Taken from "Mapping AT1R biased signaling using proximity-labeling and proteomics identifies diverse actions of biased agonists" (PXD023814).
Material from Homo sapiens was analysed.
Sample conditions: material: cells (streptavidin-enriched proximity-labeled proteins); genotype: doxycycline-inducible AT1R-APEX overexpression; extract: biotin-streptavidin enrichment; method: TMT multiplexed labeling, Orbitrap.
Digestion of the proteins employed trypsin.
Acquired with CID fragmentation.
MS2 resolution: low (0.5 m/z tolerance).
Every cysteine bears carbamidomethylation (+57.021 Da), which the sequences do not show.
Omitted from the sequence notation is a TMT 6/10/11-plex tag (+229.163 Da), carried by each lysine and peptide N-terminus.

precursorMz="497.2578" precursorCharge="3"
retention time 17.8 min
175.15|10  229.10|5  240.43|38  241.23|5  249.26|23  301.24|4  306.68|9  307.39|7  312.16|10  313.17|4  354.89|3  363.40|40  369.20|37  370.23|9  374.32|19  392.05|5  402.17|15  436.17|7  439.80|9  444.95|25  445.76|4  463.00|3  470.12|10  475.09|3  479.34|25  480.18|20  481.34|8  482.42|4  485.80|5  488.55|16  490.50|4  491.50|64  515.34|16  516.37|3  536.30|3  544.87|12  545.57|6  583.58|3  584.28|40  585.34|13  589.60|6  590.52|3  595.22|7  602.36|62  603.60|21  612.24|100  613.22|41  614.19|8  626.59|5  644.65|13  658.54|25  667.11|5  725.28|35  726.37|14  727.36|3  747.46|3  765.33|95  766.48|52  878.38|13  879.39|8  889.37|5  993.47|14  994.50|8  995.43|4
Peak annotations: 175.15 y1 | 249.26 y4(2+) | 306.68 y5(2+) | 312.16 y2 | 363.40 y6(2+) | 369.20 y3 | 370.23 y3+i | 374.32 b5-18(2+) or a2 | 402.17 b2 | 439.80 b6(2+) | 444.95 y7(2+) | 479.34 y8-18(2+) or y4-18 | 488.55 y8(2+) or b7-18(2+) | 491.50 prec-18(3+) | 515.34 b3 | 516.37 b3+i | 544.87 y9(2+) | 584.28 b4-18 | 585.34 b4-18+i | 595.22 y5-17 | 602.36 y10(2+) or b4 | 612.24 y5 | 613.22 y5+i | 658.54 b10(2+) | 725.28 y6 | 726.37 y6+i | 765.33 b5 | 766.48 b5+i | 878.38 b6 | 879.39 b6+i | 993.47 b7 | 994.50 b7+i
Sequence: GDLSYLDQGHR (prob. 99%)
Chemical formula: C61[13C]4H101N18[15N]O21 | Theoretical neutral mass: 1488.7524 Da | Error: -0.6 ppm | Share of listed intensity explained: 79% | Bond coverage: 9 of 10 | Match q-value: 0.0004 | Source protein: Rho GTPase-activating protein 35 (ARHGAP35, Q9NRY4) | Residues: 1054-1064 | Protein's organism: Homo sapiens | Order not shown by the fragments: G1-D2